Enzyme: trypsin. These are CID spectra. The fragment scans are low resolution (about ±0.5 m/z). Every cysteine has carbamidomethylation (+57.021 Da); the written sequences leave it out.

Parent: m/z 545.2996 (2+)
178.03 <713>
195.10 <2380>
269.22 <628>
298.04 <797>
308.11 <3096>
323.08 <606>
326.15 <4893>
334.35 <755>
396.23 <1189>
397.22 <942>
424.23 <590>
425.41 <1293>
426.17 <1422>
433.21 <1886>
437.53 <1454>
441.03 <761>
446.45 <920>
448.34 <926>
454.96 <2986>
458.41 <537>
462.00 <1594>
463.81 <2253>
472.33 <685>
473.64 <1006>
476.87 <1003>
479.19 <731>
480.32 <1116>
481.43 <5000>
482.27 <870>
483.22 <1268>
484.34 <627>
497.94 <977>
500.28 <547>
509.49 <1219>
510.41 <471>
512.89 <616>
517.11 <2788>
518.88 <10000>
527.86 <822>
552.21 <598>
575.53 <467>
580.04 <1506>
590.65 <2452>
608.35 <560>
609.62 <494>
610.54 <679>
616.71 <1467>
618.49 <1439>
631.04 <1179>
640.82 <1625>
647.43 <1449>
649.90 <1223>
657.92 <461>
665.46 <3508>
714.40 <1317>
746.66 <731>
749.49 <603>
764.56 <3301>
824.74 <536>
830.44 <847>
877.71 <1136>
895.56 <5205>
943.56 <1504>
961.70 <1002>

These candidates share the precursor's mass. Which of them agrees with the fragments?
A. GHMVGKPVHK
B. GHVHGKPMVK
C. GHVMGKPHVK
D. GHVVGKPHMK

Candidate A. The b and y ions that match come to 14 for A, 7 for B, 12 for C and 7 for D.

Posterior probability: 99%
Marked peaks:
b2: 195.10
a3: 298.04
b3-H2O: 308.11
b3: 326.15
y8^2: 448.34
b9^2: 472.33
y4: 480.32
y9^2: 517.11
y5: 608.35
y6: 665.46
y7: 764.56
y8: 895.56
b9: 943.56